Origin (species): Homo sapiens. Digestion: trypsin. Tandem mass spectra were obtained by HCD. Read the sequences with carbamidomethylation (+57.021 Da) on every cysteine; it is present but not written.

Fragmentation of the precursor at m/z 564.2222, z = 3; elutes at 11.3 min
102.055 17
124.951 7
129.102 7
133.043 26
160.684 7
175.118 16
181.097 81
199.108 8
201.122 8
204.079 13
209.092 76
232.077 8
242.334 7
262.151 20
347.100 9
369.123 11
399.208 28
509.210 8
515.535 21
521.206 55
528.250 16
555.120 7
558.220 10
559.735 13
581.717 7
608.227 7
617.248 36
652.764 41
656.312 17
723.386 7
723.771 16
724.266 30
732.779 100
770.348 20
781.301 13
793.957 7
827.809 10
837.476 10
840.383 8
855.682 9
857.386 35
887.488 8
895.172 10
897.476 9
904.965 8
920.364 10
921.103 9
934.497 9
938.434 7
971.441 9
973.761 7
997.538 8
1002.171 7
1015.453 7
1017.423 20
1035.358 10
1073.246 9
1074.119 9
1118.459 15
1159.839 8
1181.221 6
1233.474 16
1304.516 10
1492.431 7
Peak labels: 732.779 y12++; 209.092 b2-H2O+; 521.206 y13+++; 652.764 y11++; 617.248 y10++; 857.386 y7+; 724.266 y12-NH3++; 399.208 y3+; 133.043 Imm-C(cam); 770.348 y6+; 1017.423 y8+; 262.151 y2+; 656.312 y5+; 102.055 a1+; 528.250 y4+; 723.771 y12-H2O++; 1233.474 y10+; 175.118 y1+; 1118.459 y9+; 559.735 y9++; 781.301 y13++; 369.123 b3-H2O+; 558.220 prec-H2O+++; 1304.516 y11+; 1035.358 b9+; 347.100 int(CAD); 199.108 a2+; 509.210 y8++
Proposed peptide: [+42.0106]-SPCADTCSNQEHSR, 0.99
Elemental formula: C63H99N23O28S2
Calculated monoisotopic mass: 1689.6471 Da
Mass error: -1.4 ppm
Bond coverage: 13 of 13
Organism: Homo sapiens
Observed mass: 1689.645 Da